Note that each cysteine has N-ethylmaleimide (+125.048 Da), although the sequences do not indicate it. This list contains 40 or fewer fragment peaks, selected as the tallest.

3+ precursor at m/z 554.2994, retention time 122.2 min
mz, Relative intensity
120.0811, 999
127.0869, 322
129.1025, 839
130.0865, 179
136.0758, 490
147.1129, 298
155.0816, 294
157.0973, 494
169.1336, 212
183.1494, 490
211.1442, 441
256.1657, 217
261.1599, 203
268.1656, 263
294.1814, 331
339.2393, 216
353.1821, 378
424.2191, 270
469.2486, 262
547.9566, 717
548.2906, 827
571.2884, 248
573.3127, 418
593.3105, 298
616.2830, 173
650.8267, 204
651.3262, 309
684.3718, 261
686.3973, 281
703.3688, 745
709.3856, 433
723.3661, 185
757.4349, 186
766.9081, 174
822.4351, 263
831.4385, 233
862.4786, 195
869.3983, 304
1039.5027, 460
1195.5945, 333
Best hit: GVVPLGVGLSMYGHFK - fairly confident, 90%
Modifications: none
Intensity explained: 52%
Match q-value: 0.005
From protein: Ligatin (eIF2D, Q9GU72)
Location: 114-129
Species: Drosophila melanogaster
Specificity: one end was not made by the enzyme
Matched peaks:
m/z 120.0811: immonium F
m/z 129.1025: a2
m/z 703.3688: y13(2+)
m/z 157.0973: b2
m/z 136.0758: immonium Y
m/z 183.1494: int. PL-CO
m/z 1039.5027: y9
m/z 211.1442: int. PL
m/z 1195.5945: y11
m/z 294.1814: y2
m/z 651.3262: y5
m/z 869.3983: y7
m/z 147.1129: y1
m/z 268.1656: int. PLG
m/z 469.2486: y13(3+)
m/z 256.1657: b3
m/z 130.0865: y1-NH3

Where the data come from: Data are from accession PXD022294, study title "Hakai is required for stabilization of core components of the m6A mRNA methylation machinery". Organism of origin: Drosophila melanogaster. Sample details: strain: S2R+; material: cells; silac mix: Hakai knockdown (heavy) vs lacZ control knockdown (light), forward. Proteins were subjected to digestion with trypsin. Tandem mass spectra were obtained on Q Exactive Plus by means of HCD fragmentation.